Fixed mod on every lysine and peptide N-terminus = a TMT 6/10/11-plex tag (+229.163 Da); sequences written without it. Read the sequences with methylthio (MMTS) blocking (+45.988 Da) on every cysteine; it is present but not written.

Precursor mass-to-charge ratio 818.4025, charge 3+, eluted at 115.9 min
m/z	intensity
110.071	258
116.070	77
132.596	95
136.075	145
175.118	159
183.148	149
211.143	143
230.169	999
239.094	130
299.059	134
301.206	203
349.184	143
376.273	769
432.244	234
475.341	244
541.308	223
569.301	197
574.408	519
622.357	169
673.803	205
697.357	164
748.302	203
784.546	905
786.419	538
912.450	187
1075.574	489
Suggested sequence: AMHQSQTM[Oxidation]EGCSSPIVVK (prob. 0.99)
Modified residues: oxidation on M8 | Molecular formula: C96[13C]8H175N25[15N]2O32S4 | Mass error: -5.4 ppm | Intensity explained: 75% | Bonds covered: 11 of 17 | Neutral mass: 2452.186 Da
Annotated peaks:
m/z 376.273: y1
m/z 475.341: y2
m/z 574.408: y3
m/z 784.546: y5
m/z 301.206: b1
m/z 432.244: b2
m/z 569.301: b3
m/z 697.357: b4
m/z 349.184: b4^2+
m/z 912.450: b6
m/z 673.803: b10^2+
m/z 748.302: b11^2+
m/z 541.308: a3
m/z 183.148: int PI-CO
m/z 211.143: int PI
m/z 110.071: imm(H)
m/z 230.169: tag ion

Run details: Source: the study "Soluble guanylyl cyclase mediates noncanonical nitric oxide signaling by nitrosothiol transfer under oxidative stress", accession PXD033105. Species in the dataset: Mus musculus and Rattus norvegicus. Digest: trypsin. Instrument used: Q Exactive HF.